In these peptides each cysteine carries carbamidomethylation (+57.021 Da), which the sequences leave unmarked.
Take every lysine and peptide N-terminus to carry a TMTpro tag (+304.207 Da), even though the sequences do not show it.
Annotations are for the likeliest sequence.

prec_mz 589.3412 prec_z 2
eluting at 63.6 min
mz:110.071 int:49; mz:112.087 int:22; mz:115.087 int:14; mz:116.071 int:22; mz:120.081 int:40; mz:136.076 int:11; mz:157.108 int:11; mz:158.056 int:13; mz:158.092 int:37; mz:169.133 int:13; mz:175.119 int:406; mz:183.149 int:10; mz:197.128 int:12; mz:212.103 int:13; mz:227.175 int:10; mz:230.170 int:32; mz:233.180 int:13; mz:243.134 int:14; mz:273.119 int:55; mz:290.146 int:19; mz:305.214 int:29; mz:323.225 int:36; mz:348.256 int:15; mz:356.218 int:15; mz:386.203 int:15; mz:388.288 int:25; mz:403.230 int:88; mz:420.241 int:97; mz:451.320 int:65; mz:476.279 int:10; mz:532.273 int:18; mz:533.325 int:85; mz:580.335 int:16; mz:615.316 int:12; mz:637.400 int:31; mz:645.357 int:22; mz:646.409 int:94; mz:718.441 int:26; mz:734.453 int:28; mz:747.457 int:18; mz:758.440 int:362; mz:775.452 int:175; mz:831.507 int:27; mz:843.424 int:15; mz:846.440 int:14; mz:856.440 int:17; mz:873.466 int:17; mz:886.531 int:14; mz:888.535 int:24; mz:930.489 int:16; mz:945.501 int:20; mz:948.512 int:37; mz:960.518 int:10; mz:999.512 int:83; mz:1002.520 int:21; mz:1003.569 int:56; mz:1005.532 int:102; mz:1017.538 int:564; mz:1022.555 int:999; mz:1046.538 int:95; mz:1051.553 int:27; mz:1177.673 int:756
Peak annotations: 175.119 [y1 +R] | 290.146 [y2 +D] | 403.230 [y3 +I] | 532.273 [y4 +E] | 645.357 [y5 +L] | 758.440 [y6 +L] | 420.241 [b1 +D] | 533.325 [b2 +L] | 646.409 [b3 +L] | 775.452 [b4 +E] | 888.535 [b5 +I] | 1003.569 [b6 +D] | 157.108 [y1-H2O] | 158.092 [y1-NH3] | 273.119 [y2-NH3] | 386.203 [y3-NH3] | 747.457 [a4] | 580.335 [precursor-H2O^2] | 1177.673 [precursor] | 356.218 [int(LLE)] | 112.087 [imm. R-NH3] | 305.214 [cleaved tag]
Assignment: DLLEIDR
Reliability: 0.99
Molecular formula: C45[13C]7H89N11[15N]2O17; Calculated mass: 1176.6675 Da; Precursor mass error: +0.3 ppm; Intensity explained: 48%; Bonds covered: 6 of 6; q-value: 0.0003; Precursor neutral mass: 1176.668 Da; Residues whose order the peaks leave open: none

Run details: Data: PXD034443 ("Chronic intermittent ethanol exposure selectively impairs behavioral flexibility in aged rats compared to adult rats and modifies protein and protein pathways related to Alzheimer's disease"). The sample material stems from Rattus norvegicus. Sample details: material: hippocampus; time: young adult (8 weeks old at start); tmt mix: ethanol gavage and water gavage rats; fraction: 16. Peptides were produced with trypsin as the protease. Which instrument? Q Exactive HF.